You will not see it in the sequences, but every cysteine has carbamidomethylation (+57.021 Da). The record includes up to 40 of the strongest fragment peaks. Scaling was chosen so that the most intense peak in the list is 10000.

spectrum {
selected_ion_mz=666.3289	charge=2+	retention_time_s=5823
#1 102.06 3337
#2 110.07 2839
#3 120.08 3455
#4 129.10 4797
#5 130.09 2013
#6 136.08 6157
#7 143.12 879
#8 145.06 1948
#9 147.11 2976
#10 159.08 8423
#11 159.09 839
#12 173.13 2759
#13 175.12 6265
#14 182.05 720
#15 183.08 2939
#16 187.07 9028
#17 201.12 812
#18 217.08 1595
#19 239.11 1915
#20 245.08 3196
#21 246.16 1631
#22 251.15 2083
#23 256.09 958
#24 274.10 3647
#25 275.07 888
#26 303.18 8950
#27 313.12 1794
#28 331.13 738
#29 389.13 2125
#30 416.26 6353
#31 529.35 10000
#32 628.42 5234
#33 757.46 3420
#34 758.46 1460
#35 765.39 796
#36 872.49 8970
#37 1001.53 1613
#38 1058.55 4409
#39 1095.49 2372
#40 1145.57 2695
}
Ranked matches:
1. N[Deamidated]ASGEDEVLLGAR (firm, 99%)
Mods: deamidation on N1
Calculated monoisotopic mass: 1330.6365 Da
Source protein: ATP-binding cassette sub-family C member 3 (ABCC3, O15438)
Position in protein: 279-291
Organism: Homo sapiens
Order not fixed by the main ion series: N1-A2
Peak identities: imm E (102.06) | SG internal (145.06) | a2 (159.08) | y1 (175.12) | b2 (187.07) | ED-CO internal (217.08) | ED internal (245.08) | y2 (246.16) | b3-H2O (256.09) | b3 (274.10) | y3 (303.18) | b4-H2O (313.12) | b4 (331.13) | SGED internal (389.13) | y4 (416.26) | y5 (529.35) | y6 (628.42) | y7 (757.46) | y8 (872.49) | y9 (1001.53) | y10 (1058.55) | y11 (1145.57)

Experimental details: This one is from Homo sapiens. Experimental condition: method: Q Exactive, LC-MS/MS. Protein digestion was performed with trypsin. Fragmentation | HCD.